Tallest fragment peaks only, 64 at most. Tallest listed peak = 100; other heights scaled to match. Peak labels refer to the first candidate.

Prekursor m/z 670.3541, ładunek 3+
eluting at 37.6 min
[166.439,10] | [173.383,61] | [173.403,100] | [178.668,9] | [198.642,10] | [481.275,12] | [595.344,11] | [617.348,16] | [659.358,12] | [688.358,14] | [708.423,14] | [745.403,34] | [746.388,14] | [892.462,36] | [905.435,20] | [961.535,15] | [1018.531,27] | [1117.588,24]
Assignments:
  617.348 y5
  745.403 y7
  892.462 y8
  905.435 b8
  1018.531 b9
  1117.588 b10
  688.358 b13-17^2+
Ranked matches: {"KW[+31.9898]TATAVDLVFGANSQLR": 0.25, "another sequence or form": 0.75}

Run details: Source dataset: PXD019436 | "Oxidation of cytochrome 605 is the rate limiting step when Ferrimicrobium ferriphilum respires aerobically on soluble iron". The sample is from Ferrimicrobium acidiphilum DSM 19497. For digestion, trypsin was used. Mass spectrometer Orbitrap Fusion, fragmentation HCD.